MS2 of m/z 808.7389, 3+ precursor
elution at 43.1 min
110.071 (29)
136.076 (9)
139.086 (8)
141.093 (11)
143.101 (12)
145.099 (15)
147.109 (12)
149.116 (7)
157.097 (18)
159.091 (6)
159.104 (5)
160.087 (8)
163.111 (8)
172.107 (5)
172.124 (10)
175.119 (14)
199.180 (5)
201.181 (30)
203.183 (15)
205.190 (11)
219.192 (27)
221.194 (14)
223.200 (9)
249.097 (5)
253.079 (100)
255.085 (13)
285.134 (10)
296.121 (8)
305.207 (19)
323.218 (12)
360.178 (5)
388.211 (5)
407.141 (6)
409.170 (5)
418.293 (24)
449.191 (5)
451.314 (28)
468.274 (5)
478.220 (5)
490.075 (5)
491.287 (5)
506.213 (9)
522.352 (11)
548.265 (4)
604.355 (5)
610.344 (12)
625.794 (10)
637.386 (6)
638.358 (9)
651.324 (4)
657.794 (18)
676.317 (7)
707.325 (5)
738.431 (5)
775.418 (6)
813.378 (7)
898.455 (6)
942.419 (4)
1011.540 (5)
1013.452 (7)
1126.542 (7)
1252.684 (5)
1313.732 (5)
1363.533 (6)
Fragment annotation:
- 110.071: imm(H)
- 136.076: imm(Y)
- 159.091: imm(W)
- 388.211: b3++
- 451.314: y1
- 491.287: b1
- 522.352: y2
- 637.386: y3
- 638.358: b2
- 657.794: b7++
- 707.325: b8++
- 738.431: y4
- 775.418: b3
- 898.455: y5
- 1011.540: y6
Proposed peptide: (+304.21)-WFHYM(+15.99)NDVLC(+57.02)TDAK(+304.21) (prob. 99%)
Modified residues: an iTRAQ 8-plex tag on the N-terminus, oxidation on M5, carbamidomethylation on C10 and an iTRAQ 8-plex tag on K14; Elemental formula: C95[13C]14H162N26[15N]2O30S2; Theoretical neutral mass: 2423.1863 Da; Precursor mass error: +3.5 ppm; Explained intensity: 22%; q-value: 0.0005; Source protein: C-type lectin (C7M84_007127, A0A3R7M7S8); Taxon: Penaeus vannamei; Observed mass: 2423.195 Da; Order taken from the database: Y4-D7

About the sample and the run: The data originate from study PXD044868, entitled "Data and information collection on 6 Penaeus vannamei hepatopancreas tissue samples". In terms of species, the sample is from Penaeus vannamei. Sample conditions: material: hepatopancreas; treatment: white spot syndrome virus infection; time: 12 h post infection. Digestion protease: trypsin. Instrument = Q Exactive HF.